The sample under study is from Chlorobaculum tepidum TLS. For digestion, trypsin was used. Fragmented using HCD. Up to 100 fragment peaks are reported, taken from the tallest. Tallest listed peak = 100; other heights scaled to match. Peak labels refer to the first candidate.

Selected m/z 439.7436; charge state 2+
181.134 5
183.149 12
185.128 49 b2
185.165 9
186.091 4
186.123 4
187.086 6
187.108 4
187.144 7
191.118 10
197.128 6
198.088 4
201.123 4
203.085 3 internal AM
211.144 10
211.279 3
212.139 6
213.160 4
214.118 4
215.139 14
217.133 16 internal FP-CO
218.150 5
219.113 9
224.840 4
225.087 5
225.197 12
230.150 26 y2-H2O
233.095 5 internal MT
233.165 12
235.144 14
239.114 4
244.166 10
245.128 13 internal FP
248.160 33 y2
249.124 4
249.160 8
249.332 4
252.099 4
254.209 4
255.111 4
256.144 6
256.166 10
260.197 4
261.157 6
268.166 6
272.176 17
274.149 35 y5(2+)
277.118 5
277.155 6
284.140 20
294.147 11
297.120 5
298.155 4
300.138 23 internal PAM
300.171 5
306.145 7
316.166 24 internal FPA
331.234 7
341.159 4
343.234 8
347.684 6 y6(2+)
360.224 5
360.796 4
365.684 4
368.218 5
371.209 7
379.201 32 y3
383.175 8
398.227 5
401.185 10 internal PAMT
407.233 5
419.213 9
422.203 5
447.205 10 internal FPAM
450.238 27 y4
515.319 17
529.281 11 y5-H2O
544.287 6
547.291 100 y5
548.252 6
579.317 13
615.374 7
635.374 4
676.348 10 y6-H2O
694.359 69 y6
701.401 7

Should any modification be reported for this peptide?
None.

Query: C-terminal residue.
Lysine, i.e. K.

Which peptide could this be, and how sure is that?
AIFPAMTK
Probability correct: 0.99
Alternatives: none